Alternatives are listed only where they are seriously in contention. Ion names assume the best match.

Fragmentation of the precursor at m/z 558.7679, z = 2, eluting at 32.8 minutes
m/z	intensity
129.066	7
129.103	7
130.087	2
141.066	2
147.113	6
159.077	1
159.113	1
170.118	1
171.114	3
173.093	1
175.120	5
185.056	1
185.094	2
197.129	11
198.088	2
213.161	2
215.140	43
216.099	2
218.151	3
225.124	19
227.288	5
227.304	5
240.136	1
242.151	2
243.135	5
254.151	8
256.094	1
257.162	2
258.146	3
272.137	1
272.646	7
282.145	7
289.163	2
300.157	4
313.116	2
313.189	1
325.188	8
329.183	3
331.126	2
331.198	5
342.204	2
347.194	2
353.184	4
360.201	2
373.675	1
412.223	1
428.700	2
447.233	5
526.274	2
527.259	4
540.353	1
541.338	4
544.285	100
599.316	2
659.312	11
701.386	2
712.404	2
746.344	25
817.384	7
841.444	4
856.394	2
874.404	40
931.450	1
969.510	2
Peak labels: {"175.120": "y1", "289.163": "y2", "360.201": "y3", "447.233": "y4", "544.285": "y5", "272.646": "y5^2+", "659.312": "y6", "746.344": "y7", "373.675": "y7^2+", "817.384": "y8", "874.404": "y9", "243.135": "b2", "300.157": "b3", "272.137": "y2-NH3", "526.274": "y5-H2O", "527.259": "y5-NH3", "856.394": "y9-H2O", "428.700": "y9-H2O^2+", "225.124": "b2-H2O", "282.145": "b3-H2O", "353.184": "b4-H2O", "215.140": "a2", "129.066": "int(GA)", "141.066": "int(AS-H2O)", "159.077": "int(AS)", "171.114": "int(LG)", "185.094": "int(PS)", "198.088": "int(GAS-H2O)", "216.099": "int(GAS)", "242.151": "int(LGA)", "329.183": "int(LGAS)", "331.126": "int(GASD)"}
Putative peptide: ELGASDPSANR
Estimated confidence: 0.99
Calculated monoisotopic mass: 1115.5207 Da
Mass error: +0.5 ppm
Measured neutral mass: 1115.521 Da

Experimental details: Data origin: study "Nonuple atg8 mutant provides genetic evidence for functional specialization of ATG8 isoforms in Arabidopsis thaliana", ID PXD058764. Derived from Arabidopsis thaliana. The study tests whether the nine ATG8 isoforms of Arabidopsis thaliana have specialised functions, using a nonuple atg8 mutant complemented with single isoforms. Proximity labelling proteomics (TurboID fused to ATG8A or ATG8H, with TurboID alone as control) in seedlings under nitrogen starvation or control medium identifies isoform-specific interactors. Experimental condition: strain: Col-0; material: seedlings, 7-day-old; extract: streptavidin pull-down of biotinylated proteins, on-bead trypsin digest. Proteolytic enzyme: trypsin. Fragmentation: HCD; instrument: Orbitrap Exploris 480.